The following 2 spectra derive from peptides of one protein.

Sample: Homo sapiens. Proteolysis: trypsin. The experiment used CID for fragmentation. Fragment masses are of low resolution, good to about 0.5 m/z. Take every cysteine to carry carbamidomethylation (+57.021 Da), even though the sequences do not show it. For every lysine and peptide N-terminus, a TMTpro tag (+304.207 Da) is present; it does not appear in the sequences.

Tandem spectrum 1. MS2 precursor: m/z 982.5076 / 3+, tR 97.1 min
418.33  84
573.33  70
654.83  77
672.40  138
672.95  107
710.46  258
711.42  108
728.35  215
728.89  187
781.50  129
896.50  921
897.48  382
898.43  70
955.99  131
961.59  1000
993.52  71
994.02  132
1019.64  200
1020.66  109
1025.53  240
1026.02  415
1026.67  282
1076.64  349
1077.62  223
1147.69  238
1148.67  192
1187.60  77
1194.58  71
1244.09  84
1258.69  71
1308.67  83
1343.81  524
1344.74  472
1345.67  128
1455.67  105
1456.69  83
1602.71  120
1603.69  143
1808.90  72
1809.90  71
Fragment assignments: b5 = 896.50, y13 = 1343.81, y13 isotope = 1344.74, y19^2+ = 1026.02, b5 isotope = 897.48, y10 = 1076.64, y6 = 710.46, y11 = 1147.69, y10 isotope = 1077.62, b10^2+ = 728.35, y9 = 1019.64, y11 isotope = 1148.67, b11 isotope = 1603.69, y13^2+ = 672.40, b4 = 781.50, b11 = 1602.71, y9 isotope = 1020.66, y6 isotope = 711.42, b10 = 1455.67, b20^2+ = 1244.09, b1 = 418.33, b9 = 1308.67, b10 isotope = 1456.69, b9^2+ = 654.83, b8 = 1194.58, b6 = 993.52, y5 = 573.33
Shortlist:
1) IYAEDPSNNFM(ox)PVAGPLVHLSTPR | near certain, 99%

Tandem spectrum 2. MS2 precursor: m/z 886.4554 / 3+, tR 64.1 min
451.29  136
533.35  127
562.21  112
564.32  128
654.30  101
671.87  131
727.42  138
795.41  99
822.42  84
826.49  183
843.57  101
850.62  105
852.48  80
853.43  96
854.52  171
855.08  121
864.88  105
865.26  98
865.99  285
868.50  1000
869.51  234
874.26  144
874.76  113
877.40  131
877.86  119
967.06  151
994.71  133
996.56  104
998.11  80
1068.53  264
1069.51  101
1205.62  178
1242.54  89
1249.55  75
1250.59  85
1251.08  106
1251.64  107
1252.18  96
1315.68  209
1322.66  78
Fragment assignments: y9 = 1068.53, b9 = 1315.68, y6 = 826.49, y10 = 1205.62, y5 = 727.42, y3 = 451.29, y17^2+ = 994.71, y11^2+ = 671.87, y4 = 564.32, b6 = 996.56, y9 isotope = 1069.51, b11^2+ = 795.41
Shortlist:
1) HVEVQVFGDHHGNAVYLFER | near certain, 99%

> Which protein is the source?
Methylcrotonoyl-CoA carboxylase subunit alpha, mitochondrial (MCCC1, Q96RQ3).

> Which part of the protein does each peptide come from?
HVEVQVFGDHHGNAVYLFER (255-274), IYAEDPSNNFMPVAGPLVHLSTPR (386-409).

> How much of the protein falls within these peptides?
Residues covered: 44; residues in the protein: 725; coverage: 6%.